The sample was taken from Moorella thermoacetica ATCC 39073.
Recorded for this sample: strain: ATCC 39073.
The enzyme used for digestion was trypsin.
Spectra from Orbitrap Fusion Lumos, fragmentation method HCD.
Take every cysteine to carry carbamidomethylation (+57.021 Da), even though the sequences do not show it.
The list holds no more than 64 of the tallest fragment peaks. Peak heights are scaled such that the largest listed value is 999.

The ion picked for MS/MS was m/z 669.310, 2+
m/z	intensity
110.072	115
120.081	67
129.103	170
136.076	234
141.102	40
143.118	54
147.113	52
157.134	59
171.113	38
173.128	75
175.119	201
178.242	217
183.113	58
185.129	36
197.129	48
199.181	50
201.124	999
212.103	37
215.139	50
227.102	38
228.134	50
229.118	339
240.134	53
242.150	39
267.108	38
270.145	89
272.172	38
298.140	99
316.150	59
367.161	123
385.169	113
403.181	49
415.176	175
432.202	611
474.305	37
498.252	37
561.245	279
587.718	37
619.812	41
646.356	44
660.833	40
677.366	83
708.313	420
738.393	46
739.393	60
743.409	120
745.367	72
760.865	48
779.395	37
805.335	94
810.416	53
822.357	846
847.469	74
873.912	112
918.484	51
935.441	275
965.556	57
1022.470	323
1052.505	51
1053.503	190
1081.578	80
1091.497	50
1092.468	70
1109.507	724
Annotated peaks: 175.119 y1 +R | 432.202 y3 +PC | 561.245 y4 +E | 708.313 y5 +F | 822.357 y6 +N | 935.441 y7 +L | 1022.470 y8 +S | 1109.507 y9 +S | 229.118 b2 +DI | 316.150 b3 +S | 403.181 b4 +S | 415.176 y3-17 | 805.335 y6-17 | 1091.497 y9-18 | 298.140 b3-18 | 385.169 b4-18 | 498.252 b5-18 | 201.124 a2 | 227.102 int. EP | 228.134 int. LN | 120.081 Imm-F
Match: DISSLNFEPCR - 0.99
Modifications: only the fixed ones
Elemental formula: C56H88N16O20S
Bonds covered: 8 of 10
Order not fixed by the main ion series: D1-I2, P9-C10